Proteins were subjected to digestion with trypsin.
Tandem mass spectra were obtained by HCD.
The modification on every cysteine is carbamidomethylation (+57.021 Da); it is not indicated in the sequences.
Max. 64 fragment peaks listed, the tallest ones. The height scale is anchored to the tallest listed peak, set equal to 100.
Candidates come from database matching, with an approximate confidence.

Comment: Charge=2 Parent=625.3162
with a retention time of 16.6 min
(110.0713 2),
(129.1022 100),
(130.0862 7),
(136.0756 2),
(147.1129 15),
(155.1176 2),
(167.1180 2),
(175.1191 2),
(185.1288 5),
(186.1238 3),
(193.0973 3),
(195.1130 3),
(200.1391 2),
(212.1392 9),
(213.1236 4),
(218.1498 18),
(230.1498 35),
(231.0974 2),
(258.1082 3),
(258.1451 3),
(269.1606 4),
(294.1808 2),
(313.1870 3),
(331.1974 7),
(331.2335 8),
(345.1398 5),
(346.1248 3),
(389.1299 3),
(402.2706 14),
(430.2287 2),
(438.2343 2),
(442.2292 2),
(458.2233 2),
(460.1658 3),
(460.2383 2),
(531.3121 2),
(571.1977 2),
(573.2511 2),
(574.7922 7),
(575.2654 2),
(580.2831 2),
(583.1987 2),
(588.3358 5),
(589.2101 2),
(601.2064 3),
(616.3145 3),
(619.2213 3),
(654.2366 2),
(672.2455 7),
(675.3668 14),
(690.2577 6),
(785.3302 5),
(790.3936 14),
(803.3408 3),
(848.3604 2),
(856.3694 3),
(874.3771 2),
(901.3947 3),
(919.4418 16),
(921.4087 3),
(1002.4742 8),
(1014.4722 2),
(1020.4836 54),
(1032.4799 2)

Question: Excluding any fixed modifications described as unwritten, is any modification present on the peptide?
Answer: Yes, modified as follows: deamidation on N5.

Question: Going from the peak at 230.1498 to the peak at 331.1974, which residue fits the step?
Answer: Gap: 101.0476 | Match: threonine (T) | Residue mass: 101.0477

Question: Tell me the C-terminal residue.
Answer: Lysine, symbol K.

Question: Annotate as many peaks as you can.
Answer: {"y1": 147.11, "y2": 218.15, "y3": 331.23, "y4": 402.27, "y5": 531.31, "y6": 588.34, "y7": 675.37, "y8": 790.39, "y9": 919.44, "y10": 1020.48, "y11^2": 574.79, "b2": 230.15, "b3": 331.20, "b4": 460.24, "b5": 575.27, "b8": 848.36, "b10": 1032.48, "y1-H2O": 129.10, "y1-NH3": 130.09, "y2-H2O": 200.14, "y10-H2O": 1002.47, "b2-H2O": 212.14, "b2-NH3": 213.12, "b3-H2O": 313.19, "b4-H2O": 442.23, "b9-H2O": 901.39, "b10-H2O": 1014.47, "precursor-H2O^2": 616.31, "int AL": 185.13, "int TE": 231.10, "int GEA": 258.11, "int SGEA": 345.14, "int TEN[Deamidated]": 346.12, "int EN[Deamidated]SG": 389.13}

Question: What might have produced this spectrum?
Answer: TKTEN[Deamidated]SGEALAK (secure)